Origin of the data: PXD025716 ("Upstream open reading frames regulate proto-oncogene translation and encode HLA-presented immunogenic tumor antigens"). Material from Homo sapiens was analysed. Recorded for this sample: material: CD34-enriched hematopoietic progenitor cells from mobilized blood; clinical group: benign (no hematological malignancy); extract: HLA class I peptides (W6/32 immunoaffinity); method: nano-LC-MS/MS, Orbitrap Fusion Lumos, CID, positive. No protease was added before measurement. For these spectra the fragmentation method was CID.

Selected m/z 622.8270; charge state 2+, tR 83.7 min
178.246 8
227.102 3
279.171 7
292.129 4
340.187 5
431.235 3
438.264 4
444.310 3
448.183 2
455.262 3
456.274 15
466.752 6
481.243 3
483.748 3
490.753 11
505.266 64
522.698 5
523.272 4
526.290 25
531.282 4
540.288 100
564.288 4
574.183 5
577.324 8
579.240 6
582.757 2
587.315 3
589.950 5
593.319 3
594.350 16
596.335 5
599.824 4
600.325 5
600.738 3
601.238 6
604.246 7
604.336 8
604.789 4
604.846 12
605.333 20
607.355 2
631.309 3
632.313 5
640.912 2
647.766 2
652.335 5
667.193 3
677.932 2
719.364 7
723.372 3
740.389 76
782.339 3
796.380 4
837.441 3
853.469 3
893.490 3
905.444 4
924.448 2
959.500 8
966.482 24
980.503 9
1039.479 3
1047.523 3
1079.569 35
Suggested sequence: VWVHAFPELF
Confidence in the match: 99%
Modified residues: none; Formula: C64H85N13O13; Calculated mass: 1243.6390 Da; Error: +0.4 ppm; Cleavages seen: 7 of 9; Protein: Ataxin-10 (ATXN10, Q9UBB4); Location: 153-162; Protein's organism: Homo sapiens; Stretches of unproven order: V1-W2, V3-H4
Fragment matches: 279.171 y2, 505.266 y4, 652.335 y5, 723.372 y6, 959.500 y8, 593.319 b5, 740.389 b6, 837.441 b7, 966.482 b8, 483.748 b8++, 1079.569 b9, 540.288 b9++, 564.288 y9-H2O++, 531.282 b9-H2O++, 227.102 internal PE, 340.187 internal PEL